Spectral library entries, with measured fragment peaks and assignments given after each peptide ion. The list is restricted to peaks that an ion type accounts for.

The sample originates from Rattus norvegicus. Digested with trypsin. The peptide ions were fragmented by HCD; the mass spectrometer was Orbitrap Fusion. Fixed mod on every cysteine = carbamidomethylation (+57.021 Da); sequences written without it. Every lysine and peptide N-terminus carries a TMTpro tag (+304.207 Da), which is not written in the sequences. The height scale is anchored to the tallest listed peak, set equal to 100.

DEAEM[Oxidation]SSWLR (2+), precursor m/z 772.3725
1124.5048, 25 y(9)
1060.5062, 94 y(9)-64
1006.4655, 15 b(7)-64
931.4639, 40 y(8)-64
795.3823, 14 y(6)
749.3643, 66 b(4)
740.3740, 93 prec-64^2+
731.3846, 59 y(6)-64
721.3694, 18 a(4)
648.3463, 26 y(5)
620.3214, 46 b(3)
561.3143, 27 y(4)
549.2844, 36 b(2)
521.2894, 16 a(2)
474.2825, 14 y(3)
420.2413, 69 b(1)
305.2144, 14 cleaved tag
288.2031, 14 y(2)
271.1765, 20 y(2)-17
175.1191, 100 y(1)
159.0918, 52 Imm-W
158.0925, 20 y(1)-17
Assignment confidence: 99%

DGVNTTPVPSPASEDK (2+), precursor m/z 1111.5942
1330.7147, 20 y(10)
1134.5947, 83 y(8)
1088.5874, 20 b(8)
1060.5946, 14 a(8)
950.5118, 58 y(6)
892.4697, 38 b(6)
874.4603, 48 b(6)-18
864.4725, 10 a(6)
791.4208, 27 b(5)
782.4214, 28 y(4)
773.4121, 14 b(5)-18
695.3904, 13 y(3)
690.3740, 46 b(4)
576.3309, 44 b(3)
566.3480, 30 y(2)
548.3361, 23 a(3)
500.1985, 10 internal PASED
477.2633, 36 b(2)
451.3201, 93 y(1)
420.2415, 100 b(1)
305.2144, 27 cleaved tag
Assignment confidence: 99%

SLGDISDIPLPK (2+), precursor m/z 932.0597
1105.6055, 11 b(8)
992.5219, 46 b(7)
974.5087, 5 b(7)-18
877.4934, 5 b(6)
871.5938, 3 y(5)
790.4634, 10 b(5)
762.4683, 2 a(5)
758.5096, 25 y(4)
677.3792, 38 b(4)
661.4581, 4 y(3)
562.3520, 5 b(3)
548.3728, 100 y(2)
505.3309, 8 b(2)
487.3190, 2 b(2)-18
477.3364, 4 a(2)
451.3199, 21 y(1)
392.2463, 20 b(1)
364.2516, 3 a(1)
305.2145, 15 cleaved tag
286.1400, 2 internal LGD
211.1439, 2 internal IP
Assignment confidence: 99%